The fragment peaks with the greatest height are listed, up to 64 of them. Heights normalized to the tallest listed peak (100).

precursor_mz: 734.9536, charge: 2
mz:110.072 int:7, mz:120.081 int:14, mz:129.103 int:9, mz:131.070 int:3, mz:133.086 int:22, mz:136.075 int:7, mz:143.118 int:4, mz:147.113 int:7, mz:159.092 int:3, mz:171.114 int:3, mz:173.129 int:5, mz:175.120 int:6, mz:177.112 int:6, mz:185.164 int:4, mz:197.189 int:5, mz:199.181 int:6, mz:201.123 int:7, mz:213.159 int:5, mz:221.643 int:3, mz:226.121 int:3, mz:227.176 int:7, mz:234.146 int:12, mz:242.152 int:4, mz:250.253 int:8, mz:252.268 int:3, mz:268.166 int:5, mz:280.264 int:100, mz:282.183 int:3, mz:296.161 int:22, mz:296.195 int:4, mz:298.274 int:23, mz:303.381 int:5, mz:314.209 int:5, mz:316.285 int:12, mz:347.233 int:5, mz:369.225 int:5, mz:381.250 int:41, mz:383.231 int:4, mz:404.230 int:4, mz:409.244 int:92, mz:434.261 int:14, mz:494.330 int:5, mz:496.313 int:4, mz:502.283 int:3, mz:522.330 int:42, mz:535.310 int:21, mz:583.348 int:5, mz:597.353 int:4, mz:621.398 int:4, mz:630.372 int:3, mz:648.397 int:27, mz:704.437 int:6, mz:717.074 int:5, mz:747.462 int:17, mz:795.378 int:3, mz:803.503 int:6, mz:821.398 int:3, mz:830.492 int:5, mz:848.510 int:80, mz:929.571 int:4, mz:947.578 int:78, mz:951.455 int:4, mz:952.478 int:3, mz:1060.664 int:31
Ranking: {"[Glu->pyro-Glu]-EALLLVTVLTSLSK": "75%"}
Measured neutral mass: 1467.893 Da
Annotated peaks:
mz:110.072 int:7 <unassigned>, mz:120.081 int:14 <unassigned>, mz:129.103 int:9 <y1-H2O>, mz:131.070 int:3 <unassigned>, mz:133.086 int:22 <unassigned>, mz:136.075 int:7 <unassigned>, mz:143.118 int:4 <unassigned>, mz:147.113 int:7 <y1>, mz:159.092 int:3 <unassigned>, mz:171.114 int:3 <unassigned>, mz:173.129 int:5 <VT-CO internal>, mz:175.120 int:6 <unassigned>, mz:177.112 int:6 <unassigned>, mz:185.164 int:4 <LV-CO internal>, mz:197.189 int:5 <unassigned>, mz:199.181 int:6 <LL-CO internal>, mz:201.123 int:7 <VT internal>, mz:213.159 int:5 <LV internal>, mz:221.643 int:3 <unassigned>, mz:226.121 int:3 <unassigned>, mz:227.176 int:7 <LL internal>, mz:234.146 int:12 <y2>, mz:242.152 int:4 <unassigned>, mz:250.253 int:8 <unassigned>, mz:252.268 int:3 <unassigned>, mz:268.166 int:5 <a3>, mz:280.264 int:100 <unassigned>, mz:282.183 int:3 <unassigned>, mz:296.161 int:22 <b3>, mz:296.195 int:4 <LVT-H2O internal>, mz:298.274 int:23 <unassigned>, mz:303.381 int:5 <unassigned>, mz:314.209 int:5 <LVT internal>, mz:316.285 int:12 <unassigned>, mz:347.233 int:5 <y3>, mz:369.225 int:5 <unassigned>, mz:381.250 int:41 <a4>, mz:383.231 int:4 <unassigned>, mz:404.230 int:4 <unassigned>, mz:409.244 int:92 <b4>, mz:434.261 int:14 <y4>, mz:494.330 int:5 <unassigned>, mz:496.313 int:4 <unassigned>, mz:502.283 int:3 <unassigned>, mz:522.330 int:42 <b5>, mz:535.310 int:21 <y5>, mz:583.348 int:5 <unassigned>, mz:597.353 int:4 <unassigned>, mz:621.398 int:4 <b6>, mz:630.372 int:3 <unassigned>, mz:648.397 int:27 <y6>, mz:704.437 int:6 <b7-H2O>, mz:717.074 int:5 <unassigned>, mz:747.462 int:17 <y7>, mz:795.378 int:3 <unassigned>, mz:803.503 int:6 <b8-H2O>, mz:821.398 int:3 <unassigned>, mz:830.492 int:5 <y8-H2O>, mz:848.510 int:80 <y8>, mz:929.571 int:4 <y9-H2O>, mz:947.578 int:78 <y9>, mz:951.455 int:4 <unassigned>, mz:952.478 int:3 <unassigned>, mz:1060.664 int:31 <y10>

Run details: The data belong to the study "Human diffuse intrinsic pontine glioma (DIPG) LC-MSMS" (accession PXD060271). This sample is of Homo sapiens origin. Enzyme: trypsin. Fragment spectra were generated by HCD and measured on Q Exactive HF.